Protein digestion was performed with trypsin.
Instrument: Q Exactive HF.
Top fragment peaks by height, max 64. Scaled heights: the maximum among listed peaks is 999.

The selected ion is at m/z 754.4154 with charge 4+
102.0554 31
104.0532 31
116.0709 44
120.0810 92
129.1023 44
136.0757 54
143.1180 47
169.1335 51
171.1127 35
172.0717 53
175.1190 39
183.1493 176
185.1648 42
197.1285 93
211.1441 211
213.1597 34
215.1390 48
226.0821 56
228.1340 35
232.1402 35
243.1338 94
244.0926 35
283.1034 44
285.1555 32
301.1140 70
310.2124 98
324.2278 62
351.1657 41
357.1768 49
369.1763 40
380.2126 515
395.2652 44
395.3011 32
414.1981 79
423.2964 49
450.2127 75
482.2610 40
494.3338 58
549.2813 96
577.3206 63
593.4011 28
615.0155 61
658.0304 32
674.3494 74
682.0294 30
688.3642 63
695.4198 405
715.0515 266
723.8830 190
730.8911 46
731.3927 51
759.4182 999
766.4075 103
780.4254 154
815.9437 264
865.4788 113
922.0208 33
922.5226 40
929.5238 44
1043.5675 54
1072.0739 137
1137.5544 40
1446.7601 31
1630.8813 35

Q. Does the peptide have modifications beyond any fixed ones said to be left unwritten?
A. Yes, oxidation on M28.

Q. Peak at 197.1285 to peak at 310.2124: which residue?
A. gap=113.0839; residue=leucine or isoleucine (L/I); residue mass=113.0841

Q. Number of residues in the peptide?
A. Residues: 30.

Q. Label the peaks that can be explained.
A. 175.12: y1+ | 232.14: y2+ | 450.21: y4+ | 549.28: y5+ | 759.42: y7+ | 380.21: y7++ | 929.52: y9+ | 1043.57: y10+ | 197.13: b2+ | 310.21: b3+ | 423.30: b4+ | 494.33: b5+ | 593.40: b6+ | 688.36: b14++ | 1446.76: b15+ | 723.88: b15++ | 780.43: b16++ | 1630.88: b17+ | 815.94: b17++ | 865.48: b18++ | 922.02: b19++ | 1072.07: b22++ | 695.42: y7-CH4SO+ | 169.13: a2+ | 395.30: a4+ | 143.12: int. AV-CO | 171.11: int. AV | 172.07: int. NG | 183.15: int. PL-CO | 185.16: int. VI-CO | 211.14: int. PL | 213.16: int. VI | 215.14: int. IE-CO | 226.08: int. EN-H2O | 228.13: int. AVG | 243.13: int. IE | 244.09: int. EN | 283.10: int. ENG-H2O | 285.16: int. NGI | 301.11: int. ENG | 324.23: int. PLI | 357.18: int. IEN | 395.27: int. PLIA | 414.20: int. IENG | 102.06: imm(E) | 104.05: imm(M) | 922.52: b19++ isotope

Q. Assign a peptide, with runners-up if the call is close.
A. VPLIAVGSIHSADDALAVIENGIPLVAM(ox)GR
Estimated probability: 99%

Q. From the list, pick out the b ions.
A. b2, b3, b4, b5, b6, b14, b15, b16, b17, b18, b19 and b22.

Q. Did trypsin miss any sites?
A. No.

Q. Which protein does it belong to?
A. Probable NADH-dependent flavin oxidoreductase YqiG (yqiG, P54524), residues 290 to 319.

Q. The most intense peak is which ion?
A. Peak m/z 759.4182 -> y7+: the last 7 residues (PLVAMGR), charge 1+.